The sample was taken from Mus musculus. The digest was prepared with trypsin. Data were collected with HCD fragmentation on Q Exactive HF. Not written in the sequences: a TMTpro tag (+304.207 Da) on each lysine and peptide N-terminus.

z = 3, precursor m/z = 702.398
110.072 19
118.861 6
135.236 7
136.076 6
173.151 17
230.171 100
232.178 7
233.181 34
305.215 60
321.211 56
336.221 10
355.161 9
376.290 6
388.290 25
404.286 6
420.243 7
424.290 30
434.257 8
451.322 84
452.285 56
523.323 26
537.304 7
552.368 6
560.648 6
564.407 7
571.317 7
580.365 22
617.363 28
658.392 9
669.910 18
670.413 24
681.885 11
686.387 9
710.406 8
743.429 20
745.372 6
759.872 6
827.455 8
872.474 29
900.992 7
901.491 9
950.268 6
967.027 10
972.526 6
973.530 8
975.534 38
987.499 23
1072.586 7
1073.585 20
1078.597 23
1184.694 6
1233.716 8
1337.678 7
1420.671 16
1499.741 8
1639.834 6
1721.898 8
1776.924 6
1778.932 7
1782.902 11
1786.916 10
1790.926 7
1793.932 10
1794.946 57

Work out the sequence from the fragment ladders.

Since the precursor at m/z 702.398 has charge 3+, its neutral mass is 2104.172 Da.

y series, C-terminal residue first, counted from water plus a proton (19.018):
y1 451.322: +432.304 = K(+304.21)
y2 580.365: +129.043 = E
y3 743.429: +163.064 = Y
y4 872.474: +129.045 = E
y5 987.499: +115.025 = D
Subtract the last y ion from the whole peptide (MH+): 1117.68 = unidentified residues

b ladder from the N-terminus, baseline proton = 1.007:
b1 452.285: +451.278 = F with the terminal +304.21
b2 523.323: +71.038 = A
b3 686.387: +163.064 = Y
b5 1233.716: +547.329 = a gap consistent with D + K(+304.21)

Across the two ladders, b 686.387 to the complement of y 987.499: 432.30 = K(+304.21)

The peptide assignment is FAYKDEYEK, for which the calculated mass is 2104.166 Da.

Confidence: 99%
Fragment ions:
136.076 Y immonium
305.215 cleaved tag
424.290 a1
451.322 y1
452.285 b1
523.323 b2
580.365 y2
617.363 b5++
658.392 a3
681.885 b6++
686.387 b3
710.406 y6++
743.429 y3
827.455 y8++
872.474 y4
987.499 y5
1233.716 b5